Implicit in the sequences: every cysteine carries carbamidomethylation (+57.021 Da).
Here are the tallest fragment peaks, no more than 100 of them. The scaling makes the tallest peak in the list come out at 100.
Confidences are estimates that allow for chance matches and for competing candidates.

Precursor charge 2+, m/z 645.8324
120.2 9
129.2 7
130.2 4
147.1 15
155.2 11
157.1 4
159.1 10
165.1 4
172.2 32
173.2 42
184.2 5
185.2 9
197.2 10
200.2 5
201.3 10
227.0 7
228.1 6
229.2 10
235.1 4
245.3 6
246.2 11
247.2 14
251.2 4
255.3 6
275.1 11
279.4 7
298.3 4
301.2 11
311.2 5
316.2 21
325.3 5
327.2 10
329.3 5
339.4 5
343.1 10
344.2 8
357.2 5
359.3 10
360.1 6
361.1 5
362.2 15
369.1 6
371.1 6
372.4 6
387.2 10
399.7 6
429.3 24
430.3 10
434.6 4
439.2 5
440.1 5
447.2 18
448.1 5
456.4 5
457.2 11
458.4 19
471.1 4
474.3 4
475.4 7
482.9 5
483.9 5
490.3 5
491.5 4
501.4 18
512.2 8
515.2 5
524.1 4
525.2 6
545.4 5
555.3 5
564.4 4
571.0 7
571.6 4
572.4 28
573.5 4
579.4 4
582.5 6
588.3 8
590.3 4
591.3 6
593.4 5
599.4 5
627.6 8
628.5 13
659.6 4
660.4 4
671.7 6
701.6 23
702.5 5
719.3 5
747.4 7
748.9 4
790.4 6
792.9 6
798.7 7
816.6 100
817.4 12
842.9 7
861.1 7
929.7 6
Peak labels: y1 (147.1); y2 (246.2); y3 (359.3); y5 (501.4); y6 (572.4); y7 (701.6); y8 (816.6); y9 (929.7); b2 (275.1); b3 (362.2); b4 (475.4); b5 (590.3); b6 (719.3); b7 (790.4); y1-H2O (129.2); y2-NH3 (229.2); b4-H2O (457.2); b4-NH3 (458.4); a2 (247.2); a4 (447.2); y6 13C (573.5); y7 13C (702.5); y8 13C (817.4)
First choice: [-17.0265]-QYSIDEAAALVK, probability 0.99
Chemical formula: C58H91N13O20 | Calculated mass: 1289.6503 Da | Error: -0.1 ppm | Share of listed intensity explained: 39% | Cleavages seen: 9 of 11 | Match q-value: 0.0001 | From protein: Large ribosomal subunit protein uL1 (rplA, Q9RSS8) | Protein positions: 20-31 | Protein's organism: Deinococcus radiodurans | Measured neutral mass: 1289.650 Da | Order not shown by the fragments: Q1-Y2

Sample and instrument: Enzyme used for proteolysis: trypsin. For these spectra the fragmentation method was HCD. Fragment m/z values are accurate only to about 0.5.